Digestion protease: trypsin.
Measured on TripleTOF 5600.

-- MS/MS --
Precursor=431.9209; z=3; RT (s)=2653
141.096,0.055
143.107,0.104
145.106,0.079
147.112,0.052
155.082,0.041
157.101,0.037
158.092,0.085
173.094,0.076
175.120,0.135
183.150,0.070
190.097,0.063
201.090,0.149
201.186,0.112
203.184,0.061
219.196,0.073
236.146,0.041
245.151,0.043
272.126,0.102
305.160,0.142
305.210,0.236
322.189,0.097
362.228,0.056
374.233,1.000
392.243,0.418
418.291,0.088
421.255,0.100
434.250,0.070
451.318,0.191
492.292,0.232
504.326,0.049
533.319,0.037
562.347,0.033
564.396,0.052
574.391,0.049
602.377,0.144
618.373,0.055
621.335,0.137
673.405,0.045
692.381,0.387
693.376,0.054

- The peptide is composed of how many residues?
  9 residues in total.

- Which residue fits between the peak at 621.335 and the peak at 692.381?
  The separation is 71.046, consistent with alanine (A) at residue mass 71.037.

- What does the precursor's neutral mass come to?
  The neutral mass is 1292.741 Da, from (m/z − 1.00728) × 3.

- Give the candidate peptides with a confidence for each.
  1) (+304.21)-SPIAEAVFR 99%

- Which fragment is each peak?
  392.243 → b1
692.381 → y6
305.210 → intact tag
492.292 → y4
602.377 → b3
305.160 → y2-NH3
621.335 → y5
175.120 → y1
272.126 → int AEA
421.255 → y3
322.189 → y2
158.092 → y1-NH3
574.391 → a3